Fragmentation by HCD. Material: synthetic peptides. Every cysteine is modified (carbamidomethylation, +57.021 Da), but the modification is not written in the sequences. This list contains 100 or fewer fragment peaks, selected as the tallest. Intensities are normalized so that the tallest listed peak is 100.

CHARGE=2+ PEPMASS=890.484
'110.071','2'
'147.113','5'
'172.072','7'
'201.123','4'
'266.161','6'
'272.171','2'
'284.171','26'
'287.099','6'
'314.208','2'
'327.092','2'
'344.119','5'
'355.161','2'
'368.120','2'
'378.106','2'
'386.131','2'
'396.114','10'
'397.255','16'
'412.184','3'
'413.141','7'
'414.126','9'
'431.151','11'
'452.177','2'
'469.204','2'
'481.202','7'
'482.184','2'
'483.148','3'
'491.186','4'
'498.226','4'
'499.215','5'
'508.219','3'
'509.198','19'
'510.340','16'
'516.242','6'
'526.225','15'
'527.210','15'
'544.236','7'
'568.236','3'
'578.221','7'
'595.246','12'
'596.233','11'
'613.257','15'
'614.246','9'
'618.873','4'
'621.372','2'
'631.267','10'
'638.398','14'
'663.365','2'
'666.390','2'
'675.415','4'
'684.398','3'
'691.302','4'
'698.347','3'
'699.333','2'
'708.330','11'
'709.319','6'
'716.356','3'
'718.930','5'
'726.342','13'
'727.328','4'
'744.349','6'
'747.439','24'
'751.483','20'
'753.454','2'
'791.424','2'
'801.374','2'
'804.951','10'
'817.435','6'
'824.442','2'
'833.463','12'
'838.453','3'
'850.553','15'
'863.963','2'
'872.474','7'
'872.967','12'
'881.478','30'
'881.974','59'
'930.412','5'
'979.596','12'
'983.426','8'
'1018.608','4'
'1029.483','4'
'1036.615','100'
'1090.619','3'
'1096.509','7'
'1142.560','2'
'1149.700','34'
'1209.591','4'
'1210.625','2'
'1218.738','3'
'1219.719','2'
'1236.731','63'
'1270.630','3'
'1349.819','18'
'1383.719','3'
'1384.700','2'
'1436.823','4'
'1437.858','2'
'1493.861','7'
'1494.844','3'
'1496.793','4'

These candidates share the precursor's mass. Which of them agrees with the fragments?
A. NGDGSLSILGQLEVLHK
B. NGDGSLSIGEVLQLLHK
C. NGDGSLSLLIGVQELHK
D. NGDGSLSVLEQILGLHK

Answer: B (NGDGSLSIGEVLQLLHK). How many b and y ions match? 25 for A, 34 for B, 25 for C and 23 for D.

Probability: 99%
Peak annotations: y1 at 147.113 | y2 at 284.171 | y3 at 397.255 | y4 at 510.340 | y5 at 638.398 | y6 at 751.483 | y7 at 850.553 | y8 at 979.596 | y9 at 1036.615 | y10 at 1149.700 | y11 at 1236.731 | y11++ at 618.873 | y12 at 1349.819 | y12++ at 675.415 | y13++ at 718.930 | y14 at 1493.861 | y14++ at 747.439 | y15++ at 804.951 | y16++ at 833.463 | b2 at 172.072 | b3 at 287.099 | b4 at 344.119 | b5 at 431.151 | b6 at 544.236 | b7 at 631.267 | b8 at 744.349 | b9 at 801.374 | b10 at 930.412 | b11 at 1029.483 | b12 at 1142.560 | b13 at 1270.630 | b14 at 1383.719 | b15 at 1496.793 | b16++ at 817.435 | y2-H2O at 266.161 | y5-NH3 at 621.372 | y9-H2O at 1018.608 | y11-NH3 at 1219.719 | b4-NH3 at 327.092 | b5-H2O at 413.141 | b5-NH3 at 414.126 | b6-H2O at 526.225 | b6-NH3 at 527.210 | b7-H2O at 613.257 | b7-NH3 at 614.246 | b8-H2O at 726.342 | b8-NH3 at 727.328 | a6 at 516.242 | a8 at 716.356 | precursor-H2O++ at 881.478 | precursor-NH3++ at 881.974 | int. SL at 201.123 | int. LSI at 314.208 | H immonium at 110.071